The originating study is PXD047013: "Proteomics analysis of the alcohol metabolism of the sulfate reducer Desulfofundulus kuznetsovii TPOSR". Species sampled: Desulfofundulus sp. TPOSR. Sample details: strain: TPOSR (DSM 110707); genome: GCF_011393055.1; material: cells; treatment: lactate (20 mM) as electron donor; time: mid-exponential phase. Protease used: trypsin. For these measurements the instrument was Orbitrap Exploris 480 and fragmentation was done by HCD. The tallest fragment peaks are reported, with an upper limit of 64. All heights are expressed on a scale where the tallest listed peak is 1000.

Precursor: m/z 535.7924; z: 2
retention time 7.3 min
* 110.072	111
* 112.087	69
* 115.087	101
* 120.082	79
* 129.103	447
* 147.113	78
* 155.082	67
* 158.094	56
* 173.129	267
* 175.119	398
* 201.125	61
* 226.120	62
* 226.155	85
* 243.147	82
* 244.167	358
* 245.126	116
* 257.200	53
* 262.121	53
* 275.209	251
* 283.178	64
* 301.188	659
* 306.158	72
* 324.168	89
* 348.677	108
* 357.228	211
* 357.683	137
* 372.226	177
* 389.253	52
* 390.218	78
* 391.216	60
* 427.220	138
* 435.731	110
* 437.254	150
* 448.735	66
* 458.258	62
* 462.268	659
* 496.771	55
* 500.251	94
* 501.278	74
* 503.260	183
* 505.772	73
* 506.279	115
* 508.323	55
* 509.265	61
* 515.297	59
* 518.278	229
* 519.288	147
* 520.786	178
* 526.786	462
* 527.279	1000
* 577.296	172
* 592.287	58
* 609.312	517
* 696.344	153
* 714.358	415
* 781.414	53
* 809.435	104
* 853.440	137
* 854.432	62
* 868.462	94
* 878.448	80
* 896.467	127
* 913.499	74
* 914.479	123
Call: SIRHDSISR (secure)
Modified residues: none
Chemical formula: C43H75N17O15
Calculated mass: 1069.5629 Da
Mass error: +6.9 ppm
Backbone bonds with an ion: 7 of 8
Protein match: 4-hydroxy-tetrahydrodipicolinate reductase (dapB, A0A1M6B6A5)
Location: 216-224
Observed mass: 1069.570 Da
Stretches of unproven order: S1-I2
Fragment matches: 110.072 (imm. H), 112.087 (imm. R-NH3), 158.094 (y(1)-NH3), 173.129 (a(2)), 175.119 (y(1)), 201.125 (b(2)), 245.126 (y(2)-NH3), 348.677 (b(6)++), 357.228 (b(3)), 357.683 (y(6)++), 427.220 (y(7)-NH3++), 435.731 (y(7)++), 448.735 (b(8)++), 462.268 (y(4)), 526.786 (precursor-H2O++), 527.279 (precursor-NH3++), 577.296 (y(5)), 592.287 (b(5)-NH3), 609.312 (b(5)), 696.344 (b(6)), 714.358 (y(6)), 809.435 (b(7)), 853.440 (y(7)-NH3), 878.448 (b(8)-H2O), 896.467 (b(8))